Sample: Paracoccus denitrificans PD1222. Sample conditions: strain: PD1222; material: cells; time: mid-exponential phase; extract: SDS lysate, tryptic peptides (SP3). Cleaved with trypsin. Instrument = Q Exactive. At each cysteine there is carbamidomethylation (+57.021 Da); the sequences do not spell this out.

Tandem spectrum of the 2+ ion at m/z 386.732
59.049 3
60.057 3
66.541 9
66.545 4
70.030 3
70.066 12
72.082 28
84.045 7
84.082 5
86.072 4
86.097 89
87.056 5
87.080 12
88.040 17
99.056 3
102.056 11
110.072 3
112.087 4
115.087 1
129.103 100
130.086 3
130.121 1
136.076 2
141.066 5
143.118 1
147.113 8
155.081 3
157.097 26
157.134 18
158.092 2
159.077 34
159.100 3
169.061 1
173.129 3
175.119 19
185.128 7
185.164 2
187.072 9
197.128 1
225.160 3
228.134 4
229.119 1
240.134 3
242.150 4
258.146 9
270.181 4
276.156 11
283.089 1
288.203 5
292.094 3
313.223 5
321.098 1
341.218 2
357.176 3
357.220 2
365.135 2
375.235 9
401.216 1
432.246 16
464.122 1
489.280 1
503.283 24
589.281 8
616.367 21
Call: GVLAGVEK [99%]
Modifications: none | Matched intensity: 66%
Peak labels:
- V immonium, 72.082
- E-H2O immonium, 84.045
- K-NH3 immonium, 84.082
- L/I immonium, 86.097
- E immonium, 102.056
- a2, 129.103
- y1-NH3, 130.086
- y1, 147.113
- b2, 157.097
- internal-LA-CO, 157.134
- internal-LA, 185.128
- internal-AGV, 228.134
- internal-VE, 229.119
- internal-LAG, 242.150
- y2-H2O, 258.146
- b3, 270.181
- y2, 276.156
- a4, 313.223
- b4, 341.218
- internal-AGVE, 357.176
- y4, 432.246
- y5, 503.283
- y6, 616.367